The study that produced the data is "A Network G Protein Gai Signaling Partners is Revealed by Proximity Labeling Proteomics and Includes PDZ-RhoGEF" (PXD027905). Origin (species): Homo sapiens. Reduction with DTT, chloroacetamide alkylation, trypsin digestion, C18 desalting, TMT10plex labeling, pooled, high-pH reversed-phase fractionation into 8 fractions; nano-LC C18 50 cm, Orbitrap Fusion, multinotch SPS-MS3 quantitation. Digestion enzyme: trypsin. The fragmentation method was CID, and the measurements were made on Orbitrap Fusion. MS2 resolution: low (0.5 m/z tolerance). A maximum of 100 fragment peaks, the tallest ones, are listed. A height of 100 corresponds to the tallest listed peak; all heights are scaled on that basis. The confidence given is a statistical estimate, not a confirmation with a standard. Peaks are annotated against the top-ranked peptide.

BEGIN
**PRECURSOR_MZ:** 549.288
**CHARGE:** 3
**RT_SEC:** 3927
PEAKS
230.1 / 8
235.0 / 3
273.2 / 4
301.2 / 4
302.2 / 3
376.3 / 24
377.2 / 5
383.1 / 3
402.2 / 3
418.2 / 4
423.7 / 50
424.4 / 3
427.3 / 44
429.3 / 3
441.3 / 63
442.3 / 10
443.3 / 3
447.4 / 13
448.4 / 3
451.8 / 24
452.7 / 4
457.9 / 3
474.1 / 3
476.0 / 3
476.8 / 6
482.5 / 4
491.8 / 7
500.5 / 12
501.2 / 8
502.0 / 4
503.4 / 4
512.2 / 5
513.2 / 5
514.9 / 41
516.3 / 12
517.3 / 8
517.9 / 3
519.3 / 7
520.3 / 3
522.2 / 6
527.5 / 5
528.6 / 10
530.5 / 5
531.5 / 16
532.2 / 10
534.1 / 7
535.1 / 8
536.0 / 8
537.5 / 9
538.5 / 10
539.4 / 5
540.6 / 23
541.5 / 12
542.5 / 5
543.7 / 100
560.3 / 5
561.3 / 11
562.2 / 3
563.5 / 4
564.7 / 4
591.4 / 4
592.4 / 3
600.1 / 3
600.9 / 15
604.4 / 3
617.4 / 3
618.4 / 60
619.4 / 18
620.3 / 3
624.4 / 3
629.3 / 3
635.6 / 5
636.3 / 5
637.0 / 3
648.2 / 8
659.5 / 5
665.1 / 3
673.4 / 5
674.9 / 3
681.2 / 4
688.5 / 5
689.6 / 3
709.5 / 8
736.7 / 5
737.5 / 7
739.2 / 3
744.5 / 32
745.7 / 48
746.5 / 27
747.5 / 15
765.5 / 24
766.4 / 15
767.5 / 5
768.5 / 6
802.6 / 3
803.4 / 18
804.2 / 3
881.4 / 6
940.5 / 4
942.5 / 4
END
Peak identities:
mz,ion
301.2,b1
376.3,y1
377.2,y1 iso1
441.3,a3 or b6 2+
447.4,y2
448.4,y2 iso1
451.8,y6 2+
514.9,b7 2+
561.3,y3
562.2,y3 iso1
618.4,y4
619.4,y4 iso1
629.3,b4
744.5,b5
765.5,y5
766.4,y5 iso1
881.4,b6
Top hit: [+229.1629]-APAC[+57.0215]DHFGNAK[+229.1629]
Confidence: near certain, 99%
Calculated monoisotopic mass: 1644.8448 Da; Intensity explained: 32%; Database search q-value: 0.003; Protein match: Tumor necrosis factor alpha-induced protein 3 (TNFAIP3, P21580); Residues: 764-774; Taxon: Homo sapiens; Measured neutral mass: 1644.842 Da